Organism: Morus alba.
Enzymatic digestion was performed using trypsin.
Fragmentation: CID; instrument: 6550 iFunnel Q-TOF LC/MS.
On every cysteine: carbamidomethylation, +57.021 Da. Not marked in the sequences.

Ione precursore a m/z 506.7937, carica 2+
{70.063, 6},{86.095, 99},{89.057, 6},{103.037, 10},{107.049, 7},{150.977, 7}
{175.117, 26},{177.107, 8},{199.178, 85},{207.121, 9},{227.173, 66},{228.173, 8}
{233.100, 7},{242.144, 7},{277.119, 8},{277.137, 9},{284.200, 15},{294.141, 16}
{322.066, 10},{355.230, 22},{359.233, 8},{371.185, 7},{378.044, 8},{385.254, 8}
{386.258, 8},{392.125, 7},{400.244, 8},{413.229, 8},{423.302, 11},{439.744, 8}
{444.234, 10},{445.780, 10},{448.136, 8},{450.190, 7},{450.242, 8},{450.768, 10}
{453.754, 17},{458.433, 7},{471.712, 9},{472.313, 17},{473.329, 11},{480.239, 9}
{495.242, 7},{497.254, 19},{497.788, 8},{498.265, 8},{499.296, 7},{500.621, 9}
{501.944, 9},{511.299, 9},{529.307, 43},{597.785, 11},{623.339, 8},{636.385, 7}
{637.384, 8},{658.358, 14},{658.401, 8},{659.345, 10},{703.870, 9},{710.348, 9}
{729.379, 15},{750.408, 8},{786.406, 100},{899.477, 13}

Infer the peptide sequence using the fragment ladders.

The neutral mass of the precursor (m/z 506.7937, 2+) is 1011.573 Da.

Start at 19.018 (water plus a proton) and follow the y series from the C-terminus:
y1 175.117: +156.099 = R
y3 385.254: +210.137 = possibly L/I + P (order not shown)
y5 529.307: +144.053 = possibly G + S (order not shown)
y6 658.358: +129.051 = E
y7 729.379: +71.021 = A
y8 786.406: +57.027 = G
y9 899.477: +113.071 = L/I
MH+ minus the last y ion: 113.10 = L/I

Beginning at a proton (1.007), read the b ions from the N-terminus:
b2 227.173: +226.166 = a gap consistent with L/I + L/I
b3 284.200: +57.027 = G
b4 355.230: +71.030 = A

The steps fix LLGAE(144.053 Da)(210.137 Da)R, where a mass stands for residues that they leave open. L is written for L/I.

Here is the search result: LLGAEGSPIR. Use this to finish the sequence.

GS accounts for the 144.053 gap (calc. 144.053).
PI accounts for the 210.137 gap (calc. 210.137).
Total: 1011.571 Da calculated, 1011.573 Da from the precursor.

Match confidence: high, 99%
Explained peaks: 175.117 (y1), 385.254 (y3), 529.307 (y5), 658.358 (y6), 729.379 (y7), 786.406 (y8), 899.477 (y9), 450.242 (y9++), 227.173 (b2), 284.200 (b3), 355.230 (b4), 511.299 (y5-H2O), 199.178 (a2), 497.788 (prec-H2O++), 498.265 (prec-NH3++), 70.063 (immonium P), 86.095 (immonium L/I)